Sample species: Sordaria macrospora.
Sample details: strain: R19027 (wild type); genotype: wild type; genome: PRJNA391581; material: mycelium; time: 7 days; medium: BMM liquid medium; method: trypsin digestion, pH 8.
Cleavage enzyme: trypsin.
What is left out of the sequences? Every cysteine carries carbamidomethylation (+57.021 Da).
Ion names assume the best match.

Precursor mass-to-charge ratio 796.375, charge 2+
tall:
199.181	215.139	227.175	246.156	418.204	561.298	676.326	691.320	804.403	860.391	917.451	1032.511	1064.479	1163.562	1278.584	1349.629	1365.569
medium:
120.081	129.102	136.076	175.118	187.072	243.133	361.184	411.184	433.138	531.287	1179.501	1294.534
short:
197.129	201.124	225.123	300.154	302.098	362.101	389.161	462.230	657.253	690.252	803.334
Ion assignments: y1 at 175.118, int. AD at 187.072, int. IL-28 at 199.181, a2 at 215.139, b2-18 at 225.123, int. IL at 227.175, b2 at 243.133, int. LAD at 300.154, y3 at 361.184, int. DMD at 362.101, b4-18 at 411.184, y4 at 418.204, int. ADMD at 433.138, y5 at 531.287, b6-18 at 657.253, y6 at 691.320, y7 at 804.403, y9 at 1032.511, y10 at 1163.562, y11 at 1278.584, y12 at 1349.629
Candidates: {"ELADMDILCIGGER": "99%"}
Molecular formula: C65H110N18O24S2
Theoretical neutral mass: 1590.7382 Da
Matched intensity: 54%
Cleavages seen: 10 of 13
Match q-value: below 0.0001
From protein: Ral2 protein (SMACR_07436, A0A8S8ZMW1)
Position in protein: 383-396
Precursor neutral mass: 1590.735 Da